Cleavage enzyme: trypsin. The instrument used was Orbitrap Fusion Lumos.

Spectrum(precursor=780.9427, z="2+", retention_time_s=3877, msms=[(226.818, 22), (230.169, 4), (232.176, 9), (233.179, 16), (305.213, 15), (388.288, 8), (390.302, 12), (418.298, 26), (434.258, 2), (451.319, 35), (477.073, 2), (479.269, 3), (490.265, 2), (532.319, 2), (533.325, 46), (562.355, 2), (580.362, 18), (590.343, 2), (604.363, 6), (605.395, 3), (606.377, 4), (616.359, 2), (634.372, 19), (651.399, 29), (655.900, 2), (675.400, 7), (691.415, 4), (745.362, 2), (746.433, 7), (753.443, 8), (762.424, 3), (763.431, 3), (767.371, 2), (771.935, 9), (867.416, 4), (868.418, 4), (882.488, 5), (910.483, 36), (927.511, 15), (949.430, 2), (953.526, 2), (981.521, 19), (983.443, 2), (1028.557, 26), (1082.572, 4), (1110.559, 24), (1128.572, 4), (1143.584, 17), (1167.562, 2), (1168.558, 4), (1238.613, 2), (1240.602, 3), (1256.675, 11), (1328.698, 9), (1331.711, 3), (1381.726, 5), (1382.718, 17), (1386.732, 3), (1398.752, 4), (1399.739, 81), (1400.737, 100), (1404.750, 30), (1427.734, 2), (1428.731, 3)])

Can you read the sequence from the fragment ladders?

The precursor, m/z 780.9427 with charge state 2+, has neutral mass 1559.871 Da.

y ladder from the C-terminus, baseline water + proton = 19.018:
y1 451.319: +432.301 = K(+304.21)
y2 580.362: +129.043 = E
y3 651.399: +71.037 = A
y5 927.511: +276.112 = a gap (could be E + F, in either order)
y6 1028.557: +101.046 = T
y7 1143.584: +115.027 = D
Difference between MH+ and the last y ion: 417.29 = L/I with the terminal +304.21

b series from the N-terminal end, starting value H+ (1.007):
b1 418.298: +417.291 = L/I with the terminal +304.21
b2 533.325: +115.027 = D
b3 634.372: +101.047 = T
b5 910.483: +276.111 = a gap (could be E + F, in either order)
b6 981.521: +71.038 = A
b7 1110.559: +129.038 = E
From the last b ion up to MH+ less water: 432.31 = K(+304.21)

The steps fix [TMTpro]-LDT(276.111 Da)AEK[TMTpro], where a mass stands for residues that they leave open. L = Leu or Ile.

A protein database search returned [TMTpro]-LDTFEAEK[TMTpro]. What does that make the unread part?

The gap of 276.111 is FE, calculated 276.111.
Calculated mass 1559.869 Da; observed 1559.871 Da.

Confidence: almost certain, 99%
Fragment matches: {"intact tag": 305.21, "a1": 390.30, "b1": 418.30, "y1": 451.32, "b2": 533.33, "y2-H2O": 562.36, "y2": 580.36, "a3": 606.38, "b3-H2O": 616.36, "b3": 634.37, "y3": 651.40, "y4-H2O": 762.42, "b4-H2O": 763.43, "p-H2O²⁺": 771.94, "a5": 882.49, "b5": 910.48, "y5": 927.51, "a6": 953.53, "b6": 981.52, "y6": 1028.56, "a7": 1082.57, "b7": 1110.56, "y7": 1143.58}